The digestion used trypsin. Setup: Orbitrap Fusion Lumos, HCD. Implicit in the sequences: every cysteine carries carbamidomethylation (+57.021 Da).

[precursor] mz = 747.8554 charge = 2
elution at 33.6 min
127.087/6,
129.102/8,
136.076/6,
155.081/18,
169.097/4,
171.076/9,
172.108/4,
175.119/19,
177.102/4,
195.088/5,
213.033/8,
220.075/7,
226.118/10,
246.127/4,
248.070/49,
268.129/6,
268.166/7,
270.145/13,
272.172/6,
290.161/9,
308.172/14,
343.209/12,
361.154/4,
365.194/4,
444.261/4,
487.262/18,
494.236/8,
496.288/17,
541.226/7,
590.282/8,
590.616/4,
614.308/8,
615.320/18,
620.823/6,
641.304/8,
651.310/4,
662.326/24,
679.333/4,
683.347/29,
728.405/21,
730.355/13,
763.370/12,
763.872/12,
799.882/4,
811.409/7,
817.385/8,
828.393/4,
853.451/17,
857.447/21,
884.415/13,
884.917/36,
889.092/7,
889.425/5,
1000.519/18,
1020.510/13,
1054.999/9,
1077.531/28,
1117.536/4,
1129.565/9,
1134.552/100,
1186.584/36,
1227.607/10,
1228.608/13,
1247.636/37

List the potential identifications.
SCIGGYELQGSPAR
Estimated confidence: firm, 99%

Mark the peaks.
imm(Y) at 136.076; int(PA) at 169.097; y1 at 175.119; a2 at 220.075; b2 at 248.070; y3 at 343.209; b3 at 361.154; y5 at 487.262; y6 at 615.320; y7 at 728.405; y8 at 857.447; y9 at 1020.510; y10 at 1077.531; y11-NH3 at 1117.536; y11 at 1134.552; y12 at 1247.636

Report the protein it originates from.
Sushi repeat-containing protein SRPX (SRPX, P78539), residues 289 to 302.

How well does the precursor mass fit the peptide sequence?
m/z (calc) = 747.8539; error = +2.0 ppm.